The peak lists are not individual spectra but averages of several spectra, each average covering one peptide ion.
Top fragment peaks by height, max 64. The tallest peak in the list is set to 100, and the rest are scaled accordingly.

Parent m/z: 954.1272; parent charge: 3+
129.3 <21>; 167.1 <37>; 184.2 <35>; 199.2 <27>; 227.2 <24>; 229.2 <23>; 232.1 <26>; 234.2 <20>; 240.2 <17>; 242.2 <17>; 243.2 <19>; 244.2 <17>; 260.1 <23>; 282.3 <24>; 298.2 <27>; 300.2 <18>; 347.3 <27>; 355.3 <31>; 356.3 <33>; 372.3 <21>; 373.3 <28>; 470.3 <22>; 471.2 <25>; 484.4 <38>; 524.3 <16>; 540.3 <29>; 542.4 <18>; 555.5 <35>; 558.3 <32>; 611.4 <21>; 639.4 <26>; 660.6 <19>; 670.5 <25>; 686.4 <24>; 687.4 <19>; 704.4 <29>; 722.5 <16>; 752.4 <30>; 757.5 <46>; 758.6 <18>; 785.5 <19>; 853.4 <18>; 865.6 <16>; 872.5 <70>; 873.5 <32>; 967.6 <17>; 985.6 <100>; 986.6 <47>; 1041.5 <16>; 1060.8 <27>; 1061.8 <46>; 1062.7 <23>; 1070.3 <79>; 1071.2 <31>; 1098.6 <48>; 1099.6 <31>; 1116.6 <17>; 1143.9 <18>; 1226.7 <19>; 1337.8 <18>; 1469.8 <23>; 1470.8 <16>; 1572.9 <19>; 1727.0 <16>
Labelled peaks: {"985.6": "y9", "1070.3": "y19++", "872.5": "y8", "1098.6": "y10", "986.6": "y9 isotope", "757.5": "y7", "484.4": "y4", "555.5": "y5", "356.3": "b3-NH3", "558.3": "b5-NH3", "873.5": "y8 isotope", "1099.6": "y10 isotope", "355.3": "b3-H2O", "704.4": "b6-H2O", "373.3": "b3", "347.3": "y3", "232.1": "a2", "670.5": "y6", "471.2": "b4-NH3", "260.1": "b2", "1469.8": "y13", "470.3": "b4-H2O", "234.2": "y2", "1226.7": "y11", "1337.8": "y12-NH3", "758.6": "y7 isotope", "1143.9": "y20++", "1116.6": "b10-H2O", "967.6": "y9-H2O", "242.2": "b2-H2O", "1727.0": "y15", "1470.8": "y13 isotope", "722.5": "b6"}
Putative IDs: {"QMLDSFPTTIEQDQQILDSDAHISK": 0.99}
Molecular formula: C122H194N32O45S
Calculated monoisotopic mass: 2859.3597 Da
Share of listed intensity explained: 59%
Backbone bonds with an ion: 16 of 24

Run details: Sampled organism(s): Zea mays. Precursors were fragmented using HCD. Fragment tolerance: 0.5 m/z.